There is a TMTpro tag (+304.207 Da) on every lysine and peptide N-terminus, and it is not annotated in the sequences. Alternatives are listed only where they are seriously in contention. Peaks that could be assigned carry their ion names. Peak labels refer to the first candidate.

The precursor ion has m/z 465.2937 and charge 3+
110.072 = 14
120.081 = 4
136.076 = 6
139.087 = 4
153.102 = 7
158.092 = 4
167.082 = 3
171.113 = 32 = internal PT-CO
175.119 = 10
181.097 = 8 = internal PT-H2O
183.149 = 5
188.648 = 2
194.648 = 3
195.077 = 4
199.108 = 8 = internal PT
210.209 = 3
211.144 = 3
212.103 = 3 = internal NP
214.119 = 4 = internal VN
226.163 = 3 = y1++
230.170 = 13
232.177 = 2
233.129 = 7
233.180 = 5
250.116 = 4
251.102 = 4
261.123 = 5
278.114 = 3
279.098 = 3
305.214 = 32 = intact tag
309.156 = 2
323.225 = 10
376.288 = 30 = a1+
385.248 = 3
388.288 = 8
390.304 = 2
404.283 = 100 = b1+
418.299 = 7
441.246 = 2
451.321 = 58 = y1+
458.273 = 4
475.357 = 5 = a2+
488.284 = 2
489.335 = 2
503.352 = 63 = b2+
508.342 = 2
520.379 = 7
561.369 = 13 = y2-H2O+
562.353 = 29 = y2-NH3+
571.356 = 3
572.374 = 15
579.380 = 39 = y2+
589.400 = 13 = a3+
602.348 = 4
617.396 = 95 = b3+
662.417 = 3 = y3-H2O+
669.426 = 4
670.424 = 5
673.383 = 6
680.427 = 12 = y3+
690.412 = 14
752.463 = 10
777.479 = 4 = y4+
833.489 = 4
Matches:
1. VVNPTQK (almost certain, 98%)
Mods: only the fixed ones
Elemental formula: C50[13C]14H110N12[15N]4O17
Monoisotopic mass: 1392.8586 Da
Intensity explained: 70%
Bonds covered: 6 of 6
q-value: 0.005
Measured neutral mass: 1392.859 Da

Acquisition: The sample derives from Homo sapiens. The proteins underwent trypsin digestion. MS/MS acquired on Q Exactive HF-X. Note that fragments of known charge are reported as if singly charged.